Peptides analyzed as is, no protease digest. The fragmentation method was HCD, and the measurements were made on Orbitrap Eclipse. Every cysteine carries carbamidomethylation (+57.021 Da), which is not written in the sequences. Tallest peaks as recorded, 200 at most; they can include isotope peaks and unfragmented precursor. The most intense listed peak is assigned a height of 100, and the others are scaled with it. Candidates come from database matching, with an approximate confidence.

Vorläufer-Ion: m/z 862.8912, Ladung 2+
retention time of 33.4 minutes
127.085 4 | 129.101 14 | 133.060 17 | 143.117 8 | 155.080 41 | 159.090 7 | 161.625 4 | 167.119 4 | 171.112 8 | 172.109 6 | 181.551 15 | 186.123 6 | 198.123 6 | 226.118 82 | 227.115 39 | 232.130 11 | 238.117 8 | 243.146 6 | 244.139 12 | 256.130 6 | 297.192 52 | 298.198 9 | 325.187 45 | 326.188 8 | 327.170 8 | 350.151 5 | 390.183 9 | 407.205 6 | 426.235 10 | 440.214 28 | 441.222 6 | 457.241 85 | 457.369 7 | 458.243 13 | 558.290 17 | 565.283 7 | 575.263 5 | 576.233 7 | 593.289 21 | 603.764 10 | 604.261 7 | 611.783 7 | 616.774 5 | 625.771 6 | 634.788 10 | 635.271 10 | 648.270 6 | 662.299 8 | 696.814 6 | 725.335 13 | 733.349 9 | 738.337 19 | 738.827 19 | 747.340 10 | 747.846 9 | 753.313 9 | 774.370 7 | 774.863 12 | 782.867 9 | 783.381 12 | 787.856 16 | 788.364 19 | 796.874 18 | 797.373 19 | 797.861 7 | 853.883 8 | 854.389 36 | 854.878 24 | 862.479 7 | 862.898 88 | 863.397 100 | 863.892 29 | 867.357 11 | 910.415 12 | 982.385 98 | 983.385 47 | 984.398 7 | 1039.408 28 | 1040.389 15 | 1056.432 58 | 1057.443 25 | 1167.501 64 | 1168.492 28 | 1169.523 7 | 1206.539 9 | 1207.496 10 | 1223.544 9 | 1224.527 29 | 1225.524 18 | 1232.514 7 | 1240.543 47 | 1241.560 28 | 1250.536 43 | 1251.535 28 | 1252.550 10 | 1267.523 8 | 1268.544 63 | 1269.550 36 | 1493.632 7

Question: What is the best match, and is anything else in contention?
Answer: SRYWCNDGKTPGAVN (0.99)

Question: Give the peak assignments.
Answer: 127.085 internal PG-28, 133.060 y1, 143.117 internal AV-28, 155.080 internal PG, 159.090 imm. W, 171.112 internal AV, 186.123 internal GK, 226.118 internal PGA, 227.115 b2-17, 232.130 y2, 238.117 internal TPG-18, 244.139 b2, 256.130 internal TPG, 325.187 internal PGAV, 326.188 internal PGAV+i, 327.170 internal TPGA, 350.151 internal YW, 390.183 b3-17, 407.205 b3, 440.214 y5-17, 457.241 y5, 458.243 y5+i, 558.290 y6, 575.263 b4-18, 593.289 b4, 625.771 b10-18(2+), 634.788 b10(2+), 738.337 b13-18(2+), 738.827 b13-17(2+), 747.340 b13(2+), 747.846 b13(2+)+i, 753.313 b5, 787.856 b14-18(2+), 788.364 b14-17(2+), 796.874 b14(2+), 797.373 b14(2+)+i, 853.883 parent-18(2+), 854.389 parent-17(2+), 862.898 parent(2+), 863.397 parent(2+)+i, 863.892 parent(2+)+2i, 867.357 b6, 982.385 b7, 983.385 b7+i, 984.398 b7+2i, 1039.408 b8, 1167.501 b9, 1250.536 b10-18, 1251.535 b10-18+i, 1268.544 b10, 1269.550 b10+i

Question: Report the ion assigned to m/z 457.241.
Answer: m/z 457.241 is y5: the last 5 residues (PGAVN), charge 1+.

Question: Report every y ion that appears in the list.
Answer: y1, y2, y5 and y6.

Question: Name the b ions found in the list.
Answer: b2, b3, b4, b5, b6, b7, b8, b9, b10, b13 and b14.